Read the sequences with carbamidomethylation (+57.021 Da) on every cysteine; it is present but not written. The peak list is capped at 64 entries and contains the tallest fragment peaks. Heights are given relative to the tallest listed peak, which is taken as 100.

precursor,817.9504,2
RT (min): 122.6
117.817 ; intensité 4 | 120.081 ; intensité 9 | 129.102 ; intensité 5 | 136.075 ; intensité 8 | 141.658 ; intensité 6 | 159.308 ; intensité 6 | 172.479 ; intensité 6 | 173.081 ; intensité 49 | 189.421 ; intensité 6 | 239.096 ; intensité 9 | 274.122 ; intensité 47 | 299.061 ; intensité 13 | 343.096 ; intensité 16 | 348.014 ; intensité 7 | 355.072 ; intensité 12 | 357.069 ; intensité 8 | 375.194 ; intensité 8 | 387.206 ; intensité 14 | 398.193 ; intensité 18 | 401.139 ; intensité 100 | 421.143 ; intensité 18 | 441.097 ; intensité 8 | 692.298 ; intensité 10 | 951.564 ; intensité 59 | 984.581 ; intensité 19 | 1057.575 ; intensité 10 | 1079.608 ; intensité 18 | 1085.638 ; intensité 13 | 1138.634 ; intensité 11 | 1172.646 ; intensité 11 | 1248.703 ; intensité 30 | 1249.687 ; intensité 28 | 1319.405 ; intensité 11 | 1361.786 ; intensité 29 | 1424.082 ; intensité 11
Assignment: LCIYTGDLLVQALR
Match confidence: highly likely
Next best: n/a
Modifications: only the fixed ones
Theoretical neutral mass: 1633.8862 Da
Precursor error: +0.1 ppm
Intensity explained: 25%
Backbone bonds with an ion: 4 of 13
Protein match: SUN domain-containing protein 1 (Sun1, Q9D666)
Protein positions: 339-352
Organism: Mus musculus
Neutral mass: 1633.886 Da
Stretches of unproven order: L1-C2, G6-R14
Peaks accounted for:
m/z 136.075: immonium Y
m/z 274.122: b2
m/z 387.206: b3
m/z 984.581: y9
m/z 1085.638: y10
m/z 1248.703: y11
m/z 1361.786: y12

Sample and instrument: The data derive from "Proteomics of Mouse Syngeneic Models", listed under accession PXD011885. The sample material stems from Mus musculus. Ten commonly used mouse syngeneic tumor models were characterised by proteomics, alongside genomics and transcriptomics, to compare them with human tumors for immuno-oncology model selection. Cells grown in vitro and tumors grown in immunocompetent strain-matched mice were split into membrane-enriched and soluble fractions. These runs are membrane fractions, one per model. Lysis in 100 mM sodium carbonate; 20,000 g pellet as membrane fraction solubilised in RIPA; FASP digestion with trypsin/LysC; nano-LC C18 EASY-Spray column on Q Exactive, label-free (LFQ). Sample details: strain: EMT6; tumor type: breast cancer; extract: membrane-enriched fraction. Enzyme used for proteolysis: trypsin. Setup: Q Exactive, HCD.